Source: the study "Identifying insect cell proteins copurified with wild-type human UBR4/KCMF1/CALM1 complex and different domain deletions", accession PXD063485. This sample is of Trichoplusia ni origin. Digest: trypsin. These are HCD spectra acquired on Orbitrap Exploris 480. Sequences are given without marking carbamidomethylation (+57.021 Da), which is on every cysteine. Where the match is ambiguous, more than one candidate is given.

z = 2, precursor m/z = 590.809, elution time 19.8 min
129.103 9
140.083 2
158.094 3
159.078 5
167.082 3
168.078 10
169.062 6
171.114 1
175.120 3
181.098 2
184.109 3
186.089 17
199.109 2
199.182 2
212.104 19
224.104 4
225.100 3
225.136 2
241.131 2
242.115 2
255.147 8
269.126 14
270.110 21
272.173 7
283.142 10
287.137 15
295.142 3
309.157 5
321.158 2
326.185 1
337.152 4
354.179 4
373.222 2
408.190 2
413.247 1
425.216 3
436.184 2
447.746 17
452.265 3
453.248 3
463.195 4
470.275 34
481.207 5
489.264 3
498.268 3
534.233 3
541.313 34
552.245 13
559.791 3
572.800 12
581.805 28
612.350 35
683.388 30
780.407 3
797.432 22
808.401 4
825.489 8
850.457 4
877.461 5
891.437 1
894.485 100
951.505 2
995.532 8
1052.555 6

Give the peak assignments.
158.094 a2 | 159.078 int GT | 168.078 b2-H2O | 169.062 b2-NH3 | 171.114 int TP-CO | 175.120 y1 | 181.098 int TP-H2O | 184.109 int PN-CO | 186.089 b2 | 199.109 int TP | 212.104 int PN | 255.147 y2-NH3 | 269.126 b3-H2O | 270.110 b3-NH3 | 272.173 y2 | 283.142 int PNA | 287.137 b3 | 354.179 int PNAA | 373.222 y3 | 425.216 int PNAAA | 447.746 y9²⁺ | 452.265 y4-H2O | 453.248 y4-NH3 | 470.275 y4 | 481.207 b5-NH3 | 489.264 y10-H2O²⁺ | 498.268 y10²⁺ | 541.313 y5 | 552.245 b6-NH3 | 581.805 prec-H2O²⁺ | 612.350 y6 | 683.388 y7 | 780.407 y8-NH3 | 797.432 y8 | 808.401 b9 | 877.461 y9-NH3 | 891.437 b10-H2O | 894.485 y9 | 995.532 y10 | 1052.555 y11

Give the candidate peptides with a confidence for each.
QGTPNAAAPTPR (99%)

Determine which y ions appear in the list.
y1, y2, y3, y4, y5, y6, y7, y8, y9, y10 and y11.